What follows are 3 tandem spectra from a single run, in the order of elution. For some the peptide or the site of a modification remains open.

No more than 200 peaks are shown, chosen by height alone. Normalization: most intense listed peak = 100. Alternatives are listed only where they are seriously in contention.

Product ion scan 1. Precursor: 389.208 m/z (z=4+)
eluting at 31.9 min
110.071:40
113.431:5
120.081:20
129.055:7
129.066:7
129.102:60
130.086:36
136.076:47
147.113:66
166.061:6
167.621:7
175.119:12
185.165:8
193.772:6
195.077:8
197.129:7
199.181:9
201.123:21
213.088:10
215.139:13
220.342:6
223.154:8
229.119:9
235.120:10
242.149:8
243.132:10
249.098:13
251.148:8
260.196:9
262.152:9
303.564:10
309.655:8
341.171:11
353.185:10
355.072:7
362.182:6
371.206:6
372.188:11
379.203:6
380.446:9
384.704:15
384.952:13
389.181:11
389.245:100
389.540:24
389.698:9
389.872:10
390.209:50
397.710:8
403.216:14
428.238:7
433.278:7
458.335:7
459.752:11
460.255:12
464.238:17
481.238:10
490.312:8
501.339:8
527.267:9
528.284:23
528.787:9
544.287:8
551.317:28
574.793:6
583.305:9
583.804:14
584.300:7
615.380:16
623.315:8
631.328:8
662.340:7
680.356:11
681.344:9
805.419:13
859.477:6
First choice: no confident match

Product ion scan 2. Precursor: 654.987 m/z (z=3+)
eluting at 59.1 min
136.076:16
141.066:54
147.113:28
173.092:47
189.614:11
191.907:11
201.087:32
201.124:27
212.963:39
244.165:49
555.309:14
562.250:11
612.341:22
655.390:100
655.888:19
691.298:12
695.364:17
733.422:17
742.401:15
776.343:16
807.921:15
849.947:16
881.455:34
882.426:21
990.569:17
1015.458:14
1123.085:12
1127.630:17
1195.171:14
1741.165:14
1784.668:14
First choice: no peptide assigned

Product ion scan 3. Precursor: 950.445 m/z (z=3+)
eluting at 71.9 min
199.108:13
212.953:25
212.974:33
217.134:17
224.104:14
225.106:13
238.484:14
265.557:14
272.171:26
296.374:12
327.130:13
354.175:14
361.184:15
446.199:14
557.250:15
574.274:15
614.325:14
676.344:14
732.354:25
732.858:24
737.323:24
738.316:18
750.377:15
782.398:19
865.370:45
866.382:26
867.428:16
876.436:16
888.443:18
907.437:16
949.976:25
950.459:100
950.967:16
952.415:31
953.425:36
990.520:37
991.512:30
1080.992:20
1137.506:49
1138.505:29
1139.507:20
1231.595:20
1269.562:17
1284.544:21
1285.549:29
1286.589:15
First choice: unidentified

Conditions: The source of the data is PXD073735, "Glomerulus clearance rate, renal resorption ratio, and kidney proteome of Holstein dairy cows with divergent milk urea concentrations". organism=Bos taurus. Sample details: strain: German Holstein; material: kidney cortex and medulla; medium: total mixed ration, 15% crude protein. Peptides were produced with trypsin as the protease. Acquisition was done on Q Exactive HF.